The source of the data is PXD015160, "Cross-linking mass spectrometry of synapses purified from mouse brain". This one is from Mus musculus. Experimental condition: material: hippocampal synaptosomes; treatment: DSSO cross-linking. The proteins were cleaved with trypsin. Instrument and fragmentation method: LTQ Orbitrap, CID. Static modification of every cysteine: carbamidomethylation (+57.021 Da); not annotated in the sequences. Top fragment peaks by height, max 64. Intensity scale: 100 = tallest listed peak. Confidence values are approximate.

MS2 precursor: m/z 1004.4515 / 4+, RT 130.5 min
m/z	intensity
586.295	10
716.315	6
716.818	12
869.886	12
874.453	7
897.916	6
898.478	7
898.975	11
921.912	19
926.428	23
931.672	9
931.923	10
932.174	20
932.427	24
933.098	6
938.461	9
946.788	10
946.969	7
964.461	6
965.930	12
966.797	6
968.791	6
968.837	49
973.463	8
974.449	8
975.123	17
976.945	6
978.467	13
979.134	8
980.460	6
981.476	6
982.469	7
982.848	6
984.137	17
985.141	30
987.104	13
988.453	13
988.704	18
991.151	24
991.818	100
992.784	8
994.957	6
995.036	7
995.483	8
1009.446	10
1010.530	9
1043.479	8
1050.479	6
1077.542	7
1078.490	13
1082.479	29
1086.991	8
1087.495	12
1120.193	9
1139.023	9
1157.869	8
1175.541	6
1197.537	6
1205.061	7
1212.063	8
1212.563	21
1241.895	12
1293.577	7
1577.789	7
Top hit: YQHDDGRVSYPLCFIFSSPVGCKPEQQM[Oxidation]M[Oxidation]YAGSK
Confidence: 60%
Observed mass: 4013.777 Da
Marked peaks:
- 869.886: b14++
- 921.912: y16++
- 926.428: b15++
- 931.672: y32++++
- 931.923: y32++++ M+1
- 932.174: y32++++ M+2
- 932.427: y32++++ M+3
- 988.453: prec-CH4SO++++
- 988.704: prec-CH4SO++++ M+1
- 1043.479: b17++
- 1050.479: y19-CH4SO++
- 1078.490: b18-NH3++
- 1082.479: y19++
- 1086.991: b18++
- 1087.495: b18++ M+1
- 1139.023: y20++
- 1157.869: y30+++
- 1205.061: b21-NH3++
- 1212.563: y21++
- 1241.895: y32+++
- 1293.577: b22++